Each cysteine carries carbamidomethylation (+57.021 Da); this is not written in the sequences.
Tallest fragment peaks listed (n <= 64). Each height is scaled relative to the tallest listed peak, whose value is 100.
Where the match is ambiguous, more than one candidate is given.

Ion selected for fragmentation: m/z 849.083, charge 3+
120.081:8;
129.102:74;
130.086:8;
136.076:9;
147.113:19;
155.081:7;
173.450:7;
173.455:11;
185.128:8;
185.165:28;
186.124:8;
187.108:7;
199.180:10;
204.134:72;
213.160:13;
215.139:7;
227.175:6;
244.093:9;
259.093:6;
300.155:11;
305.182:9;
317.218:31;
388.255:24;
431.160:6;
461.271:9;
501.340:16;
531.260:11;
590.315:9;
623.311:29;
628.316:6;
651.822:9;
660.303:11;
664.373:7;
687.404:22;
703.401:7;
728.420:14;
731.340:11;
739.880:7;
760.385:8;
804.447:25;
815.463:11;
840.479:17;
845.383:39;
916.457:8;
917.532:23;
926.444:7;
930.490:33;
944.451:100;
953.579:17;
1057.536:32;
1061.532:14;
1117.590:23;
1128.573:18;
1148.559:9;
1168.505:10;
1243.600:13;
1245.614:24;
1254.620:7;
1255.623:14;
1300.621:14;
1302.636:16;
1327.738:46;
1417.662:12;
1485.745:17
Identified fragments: 147.113 [y1]; 204.134 [y2]; 317.218 [y3]; 388.255 [y4]; 501.340 [y5]; 687.404 [y7]; 815.463 [y8]; 930.490 [y9]; 1061.532 [y10]; 1148.559 [y11]; 1245.614 [y12]; 623.311 [y12²⁺]; 1302.636 [y13]; 651.822 [y13²⁺]; 1417.662 [y14]; 186.124 [b2]; 531.260 [b5]; 660.303 [b6]; 731.340 [b7]; 845.383 [b9]; 944.451 [b10]; 1057.536 [b11]; 1128.573 [b12]; 1243.600 [b13]; 1300.621 [b14]; 129.102 [y1-H2O]; 130.086 [y1-NH3]; 187.108 [y2-NH3]; 926.444 [b10-H2O]; 916.457 [a10]; 155.081 [int(GP)]; 185.128 [int(IA)]; 185.165 [int(VI-CO)]; 213.160 [int(VI)]; 244.093 [int(DQ)]; 300.155 [int(VEA)]; 431.160 [int(PSMD)]
Possible sequences:
  KGDMVEAGGVIADGPSMDQGELAIGK (high, 99%)
Modified residues: none
Molecular formula: C106H177N29O39S2
Monoisotopic mass: 2544.2200 Da
Share of listed intensity explained: 70%
Bonds covered: 20 of 25
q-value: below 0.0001
Organism: Sulfurospirillum multivorans
Measured neutral mass: 2544.227 Da

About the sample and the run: Organisms in this study: Sulfurospirillum multivorans and Sulfurospirillum cavolei NBRC 109482. Experimental condition: material: cells; extract: crude extract, short SDS gel cleanup. The proteins underwent trypsin digestion. Setup: Orbitrap Fusion, HCD.